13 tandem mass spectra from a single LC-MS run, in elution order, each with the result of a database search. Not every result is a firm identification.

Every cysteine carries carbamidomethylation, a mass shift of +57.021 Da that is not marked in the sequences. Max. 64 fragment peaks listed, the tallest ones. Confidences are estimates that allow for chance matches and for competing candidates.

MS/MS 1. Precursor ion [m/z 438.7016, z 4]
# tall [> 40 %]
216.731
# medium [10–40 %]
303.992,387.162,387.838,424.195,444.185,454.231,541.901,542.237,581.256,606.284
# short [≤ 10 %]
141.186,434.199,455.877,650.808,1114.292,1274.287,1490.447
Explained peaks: y4 = 454.231 | y10(2+) = 606.284 | y12(3+) = 455.877 | b3 = 387.162 | b4 = 444.185 | b10(2+) = 581.256 | b10(3+) = 387.838 | prec-H2O(4+) = 434.199
Best candidate: RDDGPPHRDDHYGSK
Confidence: fairly high
Close rivals: none found
Precursor error: +0.1 ppm

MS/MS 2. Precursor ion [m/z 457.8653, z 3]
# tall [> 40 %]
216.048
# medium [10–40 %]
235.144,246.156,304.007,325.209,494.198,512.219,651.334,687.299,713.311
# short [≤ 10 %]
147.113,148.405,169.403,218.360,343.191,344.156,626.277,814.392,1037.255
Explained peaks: y1 = 147.113 | y5 = 626.277 | y6 = 713.311 | b5 = 512.219 | b5-H2O = 494.198
Best candidate: HSEGTFSNDYSK
Confidence: fairly high
Close rivals: none found
Precursor error: +0.1 ppm

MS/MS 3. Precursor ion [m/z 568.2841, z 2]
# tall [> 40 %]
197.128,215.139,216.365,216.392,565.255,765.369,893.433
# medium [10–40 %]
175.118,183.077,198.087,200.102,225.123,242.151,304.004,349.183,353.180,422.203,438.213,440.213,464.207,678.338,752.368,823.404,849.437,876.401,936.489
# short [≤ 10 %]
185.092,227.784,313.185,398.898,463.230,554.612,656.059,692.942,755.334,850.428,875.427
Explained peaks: y1 = 175.118 | y3 = 349.183 | y4 = 464.207 | y5 = 565.255 | y6 = 678.338 | y7 = 765.369 | y8 = 893.433 | y8-NH3 = 876.401 | y8-H2O(2+) = 438.213 | b2-H2O = 225.123 | b3-H2O = 353.180 | b4-H2O = 440.213 | a2 = 215.139 | int(IQ) = 242.151
Best candidate: EIQSITDSSR
Confidence: high
Close rivals: none found
Precursor error: +1.7 ppm
Probably co-isolated: AQIAAQYSGAR, charge 2, m/z 568.30; its peaks: b2 = 200.102 | b3 = 313.185 | y7 = 752.368 | y8 = 823.404 | y9 = 936.489

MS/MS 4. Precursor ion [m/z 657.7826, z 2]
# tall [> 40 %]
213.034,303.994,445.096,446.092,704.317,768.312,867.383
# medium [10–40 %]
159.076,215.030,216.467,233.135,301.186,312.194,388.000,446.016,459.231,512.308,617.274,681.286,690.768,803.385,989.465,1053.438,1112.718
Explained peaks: y5 = 681.286 | y6 = 768.312 | y7 = 867.383 | y9 = 1053.438 | y6-CH4SO = 704.317 | y7-CH4SO = 803.385
Best candidate: GGFGEVSACQM(ox)R
Confidence: fairly high
Close rivals: none found
Precursor error: +1.1 ppm

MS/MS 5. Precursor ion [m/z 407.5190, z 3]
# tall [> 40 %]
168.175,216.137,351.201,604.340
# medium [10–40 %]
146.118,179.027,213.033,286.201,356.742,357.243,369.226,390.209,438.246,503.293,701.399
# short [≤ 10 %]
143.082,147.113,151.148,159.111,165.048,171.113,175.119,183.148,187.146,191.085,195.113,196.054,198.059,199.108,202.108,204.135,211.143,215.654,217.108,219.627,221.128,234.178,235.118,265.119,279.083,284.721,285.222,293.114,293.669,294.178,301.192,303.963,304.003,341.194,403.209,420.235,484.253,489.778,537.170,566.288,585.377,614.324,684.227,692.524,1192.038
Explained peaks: y1 = 147.113 | y2 = 204.135 | y3 = 341.194 | y4 = 438.246 | y4(2+) = 219.627 | b2 = 279.083 | b4 = 537.170 | y4-H2O = 420.235
Best candidate: M(ox)MEEFVPHGK
Confidence: low
Close rivals: MM(ox)EEFVPHGK (very low)

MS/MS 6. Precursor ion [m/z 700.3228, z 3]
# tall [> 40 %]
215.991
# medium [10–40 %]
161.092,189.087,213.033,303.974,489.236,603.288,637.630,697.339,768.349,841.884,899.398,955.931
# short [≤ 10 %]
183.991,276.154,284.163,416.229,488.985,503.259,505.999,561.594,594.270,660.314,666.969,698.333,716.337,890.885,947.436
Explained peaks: y4 = 416.229 | y5 = 503.259 | y7 = 697.339 | y12(2+) = 603.288 | y13(2+) = 660.314 | y15(2+) = 768.349 | y16(2+) = 841.884 | y17(2+) = 899.398 | y18(2+) = 955.931 | y18(3+) = 637.630 | b2 = 189.087 | y17-NH3(2+) = 890.885 | y18-NH3(2+) = 947.436 | b3-H2O = 284.163 | a2 = 161.092
Best candidate: TSLDFSENHNGSIGHSGPSR
Confidence: fairly high
Close rivals: none found
Precursor error: +0.1 ppm

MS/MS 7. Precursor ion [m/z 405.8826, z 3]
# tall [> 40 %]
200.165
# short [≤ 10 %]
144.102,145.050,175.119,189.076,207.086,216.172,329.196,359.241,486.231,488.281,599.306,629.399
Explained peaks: y1 = 175.119 | y3 = 359.241 | y4 = 488.281 | b4 = 486.231 | a3 = 329.196
Best candidate: ERAELEEALR
Confidence: fairly high
Close rivals: none found
Precursor error: +0.4 ppm

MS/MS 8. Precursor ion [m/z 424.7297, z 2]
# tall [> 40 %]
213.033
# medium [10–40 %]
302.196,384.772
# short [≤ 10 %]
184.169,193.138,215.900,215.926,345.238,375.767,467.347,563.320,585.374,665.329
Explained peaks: y5 = 563.320
Best candidate: DAVPTFAK
Confidence: low
Close rivals: none found

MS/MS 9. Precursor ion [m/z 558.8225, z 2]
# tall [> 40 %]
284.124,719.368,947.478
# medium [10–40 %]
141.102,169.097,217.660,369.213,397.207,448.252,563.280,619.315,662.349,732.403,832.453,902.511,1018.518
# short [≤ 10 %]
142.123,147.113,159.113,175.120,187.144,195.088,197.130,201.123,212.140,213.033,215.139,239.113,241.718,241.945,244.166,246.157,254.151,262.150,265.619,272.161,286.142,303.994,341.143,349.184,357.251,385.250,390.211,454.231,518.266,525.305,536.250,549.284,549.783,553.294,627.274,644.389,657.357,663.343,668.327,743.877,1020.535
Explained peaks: y1 = 175.120 | y2 = 262.150 | y4 = 390.211 | y5 = 518.266 | y6 = 619.315 | y7 = 732.403 | y9 = 902.511 | b2 = 215.139 | b3 = 272.161 | b4 = 385.250 | b2-H2O = 197.130 | b3-H2O = 254.151 | a2 = 187.144 | a3 = 244.166 | a4 = 357.251
Best candidate: LTGIITQGASR
Confidence: fairly high
Close rivals: none found
Precursor error: +0.5 ppm

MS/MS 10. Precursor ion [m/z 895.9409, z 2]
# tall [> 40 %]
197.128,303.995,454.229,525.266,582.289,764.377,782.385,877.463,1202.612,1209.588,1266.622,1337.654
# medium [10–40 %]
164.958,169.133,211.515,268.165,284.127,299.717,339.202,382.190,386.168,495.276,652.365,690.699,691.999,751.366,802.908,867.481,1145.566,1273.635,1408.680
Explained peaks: y10 = 1209.588 | y11 = 1266.622 | y12 = 1337.654 | y13 = 1408.680 | y15(2+) = 802.908 | b3 = 284.127 | b5 = 454.229 | b6 = 525.266 | b7 = 582.289 | y11-CH4SO = 1202.612 | int(PVA) = 268.165 | int(PVAA) = 339.202
Best candidate: ADPVAAGPVSEM(ox)FNTIR
Confidence: fairly high
Close rivals: none found
Precursor error: +0.2 ppm

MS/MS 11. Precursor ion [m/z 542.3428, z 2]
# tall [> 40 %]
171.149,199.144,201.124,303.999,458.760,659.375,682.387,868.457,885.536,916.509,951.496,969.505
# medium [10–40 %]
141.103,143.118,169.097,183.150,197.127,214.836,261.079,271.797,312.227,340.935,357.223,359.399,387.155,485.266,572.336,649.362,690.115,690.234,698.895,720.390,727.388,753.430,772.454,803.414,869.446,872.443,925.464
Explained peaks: y5 = 572.336 | y6 = 659.375 | y7 = 772.454 | y8 = 885.536 | b2 = 199.144 | b3 = 312.227 | a2 = 171.149
Best candidate: VVLLSPSQLK
Confidence: fairly high
Close rivals: none found
Precursor error: +1.0 ppm

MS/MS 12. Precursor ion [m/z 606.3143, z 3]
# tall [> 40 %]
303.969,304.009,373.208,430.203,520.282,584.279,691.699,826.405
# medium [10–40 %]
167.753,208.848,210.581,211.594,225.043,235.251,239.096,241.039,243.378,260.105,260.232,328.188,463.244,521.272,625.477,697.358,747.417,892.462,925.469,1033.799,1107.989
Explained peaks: y3 = 373.208 | y4 = 520.282 | y7 = 892.462 | b4 = 430.203 | b6 = 584.279 | b7 = 697.358 | b8 = 826.405 | b9 = 925.469 | b9(2+) = 463.244 | int(MQ) = 260.105
Best candidate: RSADPGLEVMQLFPEK
Confidence: fairly high
Close rivals: none found
Precursor error: +1.2 ppm

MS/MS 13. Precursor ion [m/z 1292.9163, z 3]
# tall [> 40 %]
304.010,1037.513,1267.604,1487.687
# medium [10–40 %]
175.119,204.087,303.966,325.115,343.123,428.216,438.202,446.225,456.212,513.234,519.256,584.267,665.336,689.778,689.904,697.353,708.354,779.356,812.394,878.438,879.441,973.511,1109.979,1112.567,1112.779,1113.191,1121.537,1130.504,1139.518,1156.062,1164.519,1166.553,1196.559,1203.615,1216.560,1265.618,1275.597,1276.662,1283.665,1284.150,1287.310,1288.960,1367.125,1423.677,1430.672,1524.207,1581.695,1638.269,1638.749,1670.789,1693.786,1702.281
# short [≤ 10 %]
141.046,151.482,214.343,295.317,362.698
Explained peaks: y1 = 175.119 | y5 = 665.336 | y6 = 812.394 | y8 = 1037.513 | y8(2+) = 519.256 | y9 = 1166.553 | y10 = 1267.604 | y11 = 1430.672 | y12 = 1487.687 | y20(2+) = 1216.560 | y22(2+) = 1367.125 | y23(2+) = 1423.677 | y25(2+) = 1524.207 | y26(2+) = 1581.695 | y27(2+) = 1638.269 | y29(2+) = 1702.281 | y8-CH4SO = 973.511 | y19-NH3(2+) = 1164.519 | y29-NH3(2+) = 1693.786 | b4-H2O = 343.123 | b5-H2O = 456.212 | b6-H2O = 513.234 | b7-H2O = 584.267 | b8-H2O = 697.353 | b21-NH3(2+) = 1130.504
Best candidate: EGSSIGAIDSNLDWSHNFTNMLGYTEPQFTELM(ox)R
Confidence: fairly high
Close rivals: none found
Precursor error: -3.5 ppm

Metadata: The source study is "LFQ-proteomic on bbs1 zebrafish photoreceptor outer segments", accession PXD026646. The sample is from Danio rerio. Sample details: material: photoreceptor outer segments (retina); genotype: bbs1 knockout; time: adult, 5 months; extract: sucrose gradient enriched outer segments. The peptides come from proteins digested with trypsin. The instrument in this experiment was Q Exactive HF; ions were fragmented by HCD.